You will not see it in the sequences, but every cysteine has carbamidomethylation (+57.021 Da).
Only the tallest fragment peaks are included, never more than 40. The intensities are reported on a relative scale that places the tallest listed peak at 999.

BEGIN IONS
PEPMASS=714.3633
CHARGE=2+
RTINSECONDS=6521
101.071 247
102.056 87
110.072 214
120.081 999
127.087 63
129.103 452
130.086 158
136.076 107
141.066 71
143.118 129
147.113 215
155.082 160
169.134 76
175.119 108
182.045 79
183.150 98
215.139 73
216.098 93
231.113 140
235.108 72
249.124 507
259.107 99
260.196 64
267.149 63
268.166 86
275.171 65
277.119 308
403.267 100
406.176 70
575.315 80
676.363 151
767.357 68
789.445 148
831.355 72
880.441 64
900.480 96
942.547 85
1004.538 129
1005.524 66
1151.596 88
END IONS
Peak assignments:
101.07  imm Q
102.06  a1
120.08  imm F
129.10  y1-H2O
130.09  y1-NH3
147.11  y1
215.14  internal LT
216.10  internal SQ
235.11  internal FS
249.12  a2
259.11  b2-H2O
275.17  y2
277.12  b2
403.27  y3
406.18  b3-H2O
575.32  y5
676.36  y6
789.45  y7
900.48  y8-NH3
1004.54  y9
1151.60  y10
Possible peptides: {"EFFSQLTGDKQK": "99%"}
PTMs: none; Formula: C64H98N16O21; Calculated mass: 1426.7092 Da; Cleavages seen: 8 of 11; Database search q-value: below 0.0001; From protein: Chaperone protein HtpG (htpG, Q7WQ31); Residues: 110-121; Protein's organism: Bordetella bronchiseptica; Observed mass: 1426.712 Da; Residues whose order the peaks leave open: E1-F2, S4-Q5, G8-D9

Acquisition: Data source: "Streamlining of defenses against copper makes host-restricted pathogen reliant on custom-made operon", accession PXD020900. Sample from Bordetella bronchiseptica. Experimental condition: material: cells; medium: Stainer-Scholte medium. Proteins were proteolysed with trypsin. Mass spectrometer used: Q Exactive.